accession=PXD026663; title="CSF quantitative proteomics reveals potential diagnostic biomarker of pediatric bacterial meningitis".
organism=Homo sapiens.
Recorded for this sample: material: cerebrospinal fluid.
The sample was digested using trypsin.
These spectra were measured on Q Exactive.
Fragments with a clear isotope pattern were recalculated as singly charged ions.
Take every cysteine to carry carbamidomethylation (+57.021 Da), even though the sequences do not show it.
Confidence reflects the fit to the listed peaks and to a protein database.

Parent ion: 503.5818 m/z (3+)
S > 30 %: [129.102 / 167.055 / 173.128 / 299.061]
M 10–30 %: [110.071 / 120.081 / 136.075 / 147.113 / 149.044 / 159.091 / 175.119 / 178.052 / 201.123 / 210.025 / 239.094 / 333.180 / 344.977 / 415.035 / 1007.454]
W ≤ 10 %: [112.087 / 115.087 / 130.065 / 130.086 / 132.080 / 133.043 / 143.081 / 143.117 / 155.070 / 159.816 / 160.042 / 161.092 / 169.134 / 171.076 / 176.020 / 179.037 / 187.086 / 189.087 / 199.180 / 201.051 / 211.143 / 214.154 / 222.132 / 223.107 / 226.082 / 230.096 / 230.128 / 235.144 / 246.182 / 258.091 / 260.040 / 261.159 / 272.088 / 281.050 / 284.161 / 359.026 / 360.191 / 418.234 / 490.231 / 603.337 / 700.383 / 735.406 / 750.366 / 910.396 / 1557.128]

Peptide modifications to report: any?
None.

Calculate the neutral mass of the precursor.
Computed: 1507.724 Da. Method: (m/z − 1.00728) × 3.

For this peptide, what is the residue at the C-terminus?
It is arginine (R).

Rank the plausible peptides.
SLTSLPCYQHFR - 99%

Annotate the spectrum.
175.119 y1, 230.128 y3++, 750.366 y5, 910.396 y6, 1007.454 y7, 201.123 b2, 284.161 b3-H2O, 173.128 a2, 110.071 imm(H), 112.087 imm(R-NH3), 120.081 imm(F), 133.043 imm(C(cam)), 136.075 imm(Y)

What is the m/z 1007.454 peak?
Identity of m/z 1007.454: y7 - the last 7 residues (PCYQHFR), charge 1+.

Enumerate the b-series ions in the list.
b2.

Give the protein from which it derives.
Membrane frizzled-related protein (MFRP, Q9BY79), residues 506 to 517.